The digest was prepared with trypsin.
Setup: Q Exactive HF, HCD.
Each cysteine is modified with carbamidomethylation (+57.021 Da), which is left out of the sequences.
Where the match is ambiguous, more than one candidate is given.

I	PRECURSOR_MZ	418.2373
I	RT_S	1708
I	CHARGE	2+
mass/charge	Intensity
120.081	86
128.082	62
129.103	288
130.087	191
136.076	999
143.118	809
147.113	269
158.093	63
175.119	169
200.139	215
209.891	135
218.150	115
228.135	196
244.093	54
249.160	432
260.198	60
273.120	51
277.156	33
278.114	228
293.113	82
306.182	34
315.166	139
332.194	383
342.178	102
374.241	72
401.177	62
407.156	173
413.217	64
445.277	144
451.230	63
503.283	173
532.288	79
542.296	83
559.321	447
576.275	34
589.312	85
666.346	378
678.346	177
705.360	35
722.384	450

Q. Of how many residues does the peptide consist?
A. A total of 7 residues.

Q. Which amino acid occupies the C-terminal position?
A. K (lysine).

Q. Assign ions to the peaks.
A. y1 (147.113); y2 (218.150); y3 (332.194); y4 (445.277); y5 (559.321); y6 (722.384); b2 (277.156); y1-H2O (129.103); y1-NH3 (130.087); y2-H2O (200.139); y3-NH3 (315.166); y5-NH3 (542.296); y6-NH3 (705.360); a2 (249.160); NI internal (228.135); YN internal (278.114); NIN internal (342.178); NINA internal (413.217); Y immonium (136.076)

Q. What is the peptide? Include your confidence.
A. IYNINAK (prob. 0.99)

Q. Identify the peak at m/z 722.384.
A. Identity of m/z 722.384: y6 - the last 6 residues (YNINAK), charge 1+.

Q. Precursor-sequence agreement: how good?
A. The calculated m/z is 418.2373, so the error is +0.1 ppm.

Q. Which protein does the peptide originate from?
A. Transcriptional regulator, sigma-54-dependent (CD630_31860, Q181V1), residues 224 to 230.

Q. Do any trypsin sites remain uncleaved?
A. No.